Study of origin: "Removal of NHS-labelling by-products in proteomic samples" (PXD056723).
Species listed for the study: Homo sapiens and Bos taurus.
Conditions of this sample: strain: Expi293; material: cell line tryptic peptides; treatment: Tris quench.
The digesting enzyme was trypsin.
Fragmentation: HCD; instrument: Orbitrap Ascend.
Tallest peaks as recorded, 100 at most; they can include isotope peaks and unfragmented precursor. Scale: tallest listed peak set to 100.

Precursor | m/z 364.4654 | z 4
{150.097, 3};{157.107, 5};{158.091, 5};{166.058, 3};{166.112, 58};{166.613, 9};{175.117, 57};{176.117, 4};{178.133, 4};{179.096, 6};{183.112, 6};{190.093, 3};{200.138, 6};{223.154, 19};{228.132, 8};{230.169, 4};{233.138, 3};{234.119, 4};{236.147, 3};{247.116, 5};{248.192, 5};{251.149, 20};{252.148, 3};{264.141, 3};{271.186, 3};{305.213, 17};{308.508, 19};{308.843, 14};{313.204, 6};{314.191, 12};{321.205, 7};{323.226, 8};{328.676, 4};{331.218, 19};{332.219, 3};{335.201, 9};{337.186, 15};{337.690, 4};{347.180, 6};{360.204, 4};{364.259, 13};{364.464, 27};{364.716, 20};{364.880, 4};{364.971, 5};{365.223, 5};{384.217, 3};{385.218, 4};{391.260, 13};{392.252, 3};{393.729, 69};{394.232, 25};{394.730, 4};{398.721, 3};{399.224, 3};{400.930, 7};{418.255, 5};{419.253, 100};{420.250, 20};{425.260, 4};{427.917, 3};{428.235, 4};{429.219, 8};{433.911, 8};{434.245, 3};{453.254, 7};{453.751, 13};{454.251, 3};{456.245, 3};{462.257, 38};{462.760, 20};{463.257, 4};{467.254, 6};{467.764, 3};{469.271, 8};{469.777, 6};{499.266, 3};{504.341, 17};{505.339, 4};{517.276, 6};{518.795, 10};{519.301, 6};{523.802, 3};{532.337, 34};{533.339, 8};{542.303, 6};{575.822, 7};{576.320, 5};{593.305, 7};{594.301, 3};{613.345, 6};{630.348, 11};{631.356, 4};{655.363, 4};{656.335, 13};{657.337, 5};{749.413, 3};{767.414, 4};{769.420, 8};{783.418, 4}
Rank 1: [TMTpro]-NIHLNLDRR
How sure: secure
Backbone bonds with an ion: 6 of 8
Precursor neutral mass: 1453.832 Da
Residues whose order the peaks leave open: N5-D7
Labelled peaks:
- 175.117: y1
- 331.218: y2
- 166.112: y2++
- 337.186: y5++
- 393.729: y6++
- 462.257: y7++
- 308.508: y7+++
- 518.795: y8++
- 419.253: b1
- 532.337: b2
- 335.201: b3++
- 157.107: y1-H2O
- 158.091: y1-NH3
- 313.204: y2-H2O
- 314.191: y2-NH3
- 428.235: y3-H2O
- 429.219: y3-NH3
- 542.303: y4-NH3
- 655.363: y5-H2O
- 656.335: y5-NH3
- 328.676: y5-NH3++
- 769.420: y6-NH3
- 385.218: y6-NH3++
- 453.254: y7-H2O++
- 453.751: y7-NH3++
- 391.260: a1
- 504.341: a2
- 360.204: precursor-NH3++++
- 364.464: precursor++++
- 200.138: int. LN-CO
- 223.154: int. IH-CO
- 228.132: int. LN
- 251.149: int. IH
- 305.213: tag ion
- 166.613: y2++ isotope
- 308.843: y7+++ isotope
- 332.219: y2 isotope
- 337.690: y5++ isotope
- 364.716: precursor++++ isotope
- 394.232: y6++ isotope
- 394.730: y6++ 2nd isotope
- 454.251: y7-NH3++ isotope
- 462.760: y7++ isotope
- 519.301: y8++ isotope
- 533.339: b2 isotope
- 657.337: y5-NH3 isotope